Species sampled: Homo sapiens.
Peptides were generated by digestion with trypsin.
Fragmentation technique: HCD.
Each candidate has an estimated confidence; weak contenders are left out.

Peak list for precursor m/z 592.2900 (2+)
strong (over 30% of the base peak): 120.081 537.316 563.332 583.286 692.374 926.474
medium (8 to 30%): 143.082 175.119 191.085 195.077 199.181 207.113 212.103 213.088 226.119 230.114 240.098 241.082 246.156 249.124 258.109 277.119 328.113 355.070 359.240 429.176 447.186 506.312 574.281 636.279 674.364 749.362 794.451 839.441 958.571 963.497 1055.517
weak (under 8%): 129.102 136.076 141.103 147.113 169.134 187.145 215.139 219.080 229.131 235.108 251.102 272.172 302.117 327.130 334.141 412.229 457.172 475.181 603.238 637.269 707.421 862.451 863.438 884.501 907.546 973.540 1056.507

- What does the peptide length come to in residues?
  It contains 10 residues.

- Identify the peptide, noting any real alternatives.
  QESFEGFIAR
ID confidence: confident, 99%

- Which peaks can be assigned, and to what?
  175.119 is y1, 246.156 is y2, 359.240 is y3, 506.312 is y4, 563.332 is y5, 692.374 is y6, 839.441 is y7, 926.474 is y8, 1055.517 is y9, 258.109 is b2, 229.131 is y2-NH3, 674.364 is y6-H2O, 240.098 is b2-H2O, 241.082 is b2-NH3, 327.130 is b3-H2O, 328.113 is b3-NH3, 475.181 is b4-NH3, 603.238 is b5-H2O, 230.114 is a2, 583.286 is p-H2O^2, 207.113 is internal SF-CO, 235.108 is internal SF, 249.124 is internal FE-CO, 277.119 is internal FE, 334.141 is internal FEG, 120.081 is imm. F

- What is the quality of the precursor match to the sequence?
  The calculated m/z is 592.2907, so the error is -1.3 ppm.

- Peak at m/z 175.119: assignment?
  m/z 175.119 represents y1, namely the last residue (R), charge 1+.

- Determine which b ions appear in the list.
  b2.